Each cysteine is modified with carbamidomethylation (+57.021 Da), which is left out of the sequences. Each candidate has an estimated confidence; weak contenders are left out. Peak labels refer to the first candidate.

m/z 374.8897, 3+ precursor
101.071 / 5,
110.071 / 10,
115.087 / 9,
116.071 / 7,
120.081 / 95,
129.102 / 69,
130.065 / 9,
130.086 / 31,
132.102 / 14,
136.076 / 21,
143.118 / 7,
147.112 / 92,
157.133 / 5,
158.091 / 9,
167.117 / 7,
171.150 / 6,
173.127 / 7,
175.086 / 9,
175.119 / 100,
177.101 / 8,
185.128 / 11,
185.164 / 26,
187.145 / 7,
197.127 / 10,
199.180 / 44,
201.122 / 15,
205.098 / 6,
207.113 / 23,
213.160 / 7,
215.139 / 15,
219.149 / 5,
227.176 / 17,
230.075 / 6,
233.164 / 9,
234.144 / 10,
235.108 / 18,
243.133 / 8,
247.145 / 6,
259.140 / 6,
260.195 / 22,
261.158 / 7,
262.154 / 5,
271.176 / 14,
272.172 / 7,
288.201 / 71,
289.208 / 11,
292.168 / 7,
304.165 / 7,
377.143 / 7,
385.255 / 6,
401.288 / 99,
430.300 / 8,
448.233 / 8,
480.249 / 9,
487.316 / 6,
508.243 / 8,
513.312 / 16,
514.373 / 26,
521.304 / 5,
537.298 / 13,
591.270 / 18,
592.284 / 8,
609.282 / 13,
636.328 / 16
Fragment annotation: 175.12 [y1], 288.20 [y2], 401.29 [y3], 514.37 [y4], 292.17 [b2], 508.24 [b4], 609.28 [b5], 158.09 [y1-NH3], 271.18 [y2-NH3], 591.27 [b5-H2O], 480.25 [a4], 136.08 [Y immonium]
Peptide call: KYSETLILR
Estimated probability: 99%
Could also be: none found
Mass error: +2.5 ppm | Intensity explained: 33% | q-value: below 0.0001 | Order not shown by the fragments: K1-Y2, S3-E4

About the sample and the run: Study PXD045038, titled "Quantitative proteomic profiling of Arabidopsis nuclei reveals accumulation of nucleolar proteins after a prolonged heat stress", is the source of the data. Source species: Arabidopsis thaliana. Experimental condition: strain: Col-0; material: seedling nuclei; time: 15-day-old seedlings; medium: MS medium with 1% sucrose; extract: nuclear protein extract. The peptides result from digestion with trypsin. Mass spectrometer: Q Exactive Plus.